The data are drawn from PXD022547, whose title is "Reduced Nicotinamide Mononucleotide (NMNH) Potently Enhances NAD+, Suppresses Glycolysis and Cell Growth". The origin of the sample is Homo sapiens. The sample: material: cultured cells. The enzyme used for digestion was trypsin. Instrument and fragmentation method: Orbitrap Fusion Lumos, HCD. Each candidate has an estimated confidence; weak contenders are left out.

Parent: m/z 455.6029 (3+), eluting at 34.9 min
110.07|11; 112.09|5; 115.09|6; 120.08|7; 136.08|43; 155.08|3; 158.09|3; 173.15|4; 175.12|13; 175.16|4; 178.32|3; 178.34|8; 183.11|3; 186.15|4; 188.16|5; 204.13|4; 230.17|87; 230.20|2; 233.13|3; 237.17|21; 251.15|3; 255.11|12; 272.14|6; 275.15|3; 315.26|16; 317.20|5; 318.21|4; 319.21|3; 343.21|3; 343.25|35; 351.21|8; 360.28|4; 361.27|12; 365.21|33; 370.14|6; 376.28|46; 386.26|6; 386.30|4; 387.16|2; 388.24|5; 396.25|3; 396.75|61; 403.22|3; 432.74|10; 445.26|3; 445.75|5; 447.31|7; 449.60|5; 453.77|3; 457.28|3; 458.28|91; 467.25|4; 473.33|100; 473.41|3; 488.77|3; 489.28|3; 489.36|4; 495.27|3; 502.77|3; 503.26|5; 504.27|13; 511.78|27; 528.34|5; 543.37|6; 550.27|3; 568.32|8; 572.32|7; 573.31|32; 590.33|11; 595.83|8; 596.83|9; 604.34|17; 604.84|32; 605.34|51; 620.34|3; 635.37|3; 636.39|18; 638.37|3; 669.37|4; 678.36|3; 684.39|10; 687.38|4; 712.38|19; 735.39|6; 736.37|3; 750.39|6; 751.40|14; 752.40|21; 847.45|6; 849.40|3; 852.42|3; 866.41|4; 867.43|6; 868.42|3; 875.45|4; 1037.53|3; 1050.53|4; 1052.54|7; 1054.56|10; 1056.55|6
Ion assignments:
112.09: Imm-R-NH3
136.08: Imm-Y
230.17: whole tag
237.17: y2^2
272.14: internal DR
315.26: a1
343.25: b1
365.21: b4^2
376.28: y1
387.16: internal N(+0.98)DR
388.24: y4-NH3^2
396.75: y4^2
445.26: y5-H2O^2
445.75: y5-NH3^2
449.60: prec-H2O^3
458.28: b2
473.33: y2
495.27: b6^2
502.77: y6-H2O^2
503.26: y6-NH3^2
511.78: y6^2
573.31: b3
636.39: y3
712.38: b4-NH3
875.45: b5-NH3
Peptide call: (+229.16)-LN(+0.98)DRYPK(+229.16) (0.99)
Modifications: a TMT 6/10/11-plex tag on the N-terminus, deamidation on N2 and a TMT 6/10/11-plex tag on K7
Monoisotopic mass: 1363.7865 Da
Precursor error: +0.2 ppm
Cleavages seen: 6 of 6
Stretches of unproven order: none